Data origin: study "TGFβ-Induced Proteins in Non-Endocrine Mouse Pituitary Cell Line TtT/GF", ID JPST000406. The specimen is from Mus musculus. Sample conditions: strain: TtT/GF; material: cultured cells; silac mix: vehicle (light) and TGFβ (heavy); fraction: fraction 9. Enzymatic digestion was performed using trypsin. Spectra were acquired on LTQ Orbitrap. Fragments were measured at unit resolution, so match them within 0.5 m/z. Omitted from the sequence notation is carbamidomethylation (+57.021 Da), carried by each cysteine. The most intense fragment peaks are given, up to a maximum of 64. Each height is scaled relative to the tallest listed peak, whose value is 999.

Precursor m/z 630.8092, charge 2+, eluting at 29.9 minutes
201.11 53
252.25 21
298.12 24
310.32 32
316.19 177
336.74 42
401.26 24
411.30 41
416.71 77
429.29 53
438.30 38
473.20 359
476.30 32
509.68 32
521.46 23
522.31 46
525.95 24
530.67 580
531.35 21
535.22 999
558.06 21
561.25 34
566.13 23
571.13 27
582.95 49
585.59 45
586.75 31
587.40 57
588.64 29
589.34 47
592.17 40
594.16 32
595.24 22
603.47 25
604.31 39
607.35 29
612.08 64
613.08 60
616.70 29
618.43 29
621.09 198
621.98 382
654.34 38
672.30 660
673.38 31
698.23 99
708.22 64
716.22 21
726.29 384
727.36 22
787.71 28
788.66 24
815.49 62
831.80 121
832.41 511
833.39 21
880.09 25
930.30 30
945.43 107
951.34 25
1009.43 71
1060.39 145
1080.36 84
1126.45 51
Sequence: SLDICHPQER[+6.0201], secure
Modifications: a heavy SILAC label on R10
Molecular formula: C45[13C]6H83N17O18S
Calculated mass: 1259.6024 Da
Explained intensity: 76%
Backbone bonds with an ion: 8 of 9
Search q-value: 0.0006
Assigned peaks:
| m/z | ion |
|---|---|
| 201.11 | b2 |
| 298.12 | b3-H2O |
| 310.32 | y2 |
| 316.19 | b3 |
| 401.26 | a4 |
| 411.30 | b4-H2O |
| 429.29 | b4 |
| 438.30 | y3 |
| 473.20 | y7++ |
| 530.67 | y8++ |
| 535.22 | y4 |
| 561.25 | a5 |
| 571.13 | b5-H2O |
| 589.34 | b5 |
| 621.98 | prec-H2O++ |
| 654.34 | y5-H2O |
| 672.30 | y5 |
| 673.38 | y5 isotope |
| 698.23 | a6 |
| 708.22 | b6-H2O |
| 726.29 | b6 |
| 727.36 | b6 isotope |
| 832.41 | y6 |
| 833.39 | y6 isotope |
| 945.43 | y7 |
| 951.34 | b8 |
| 1060.39 | y8 |
| 1080.36 | b9 |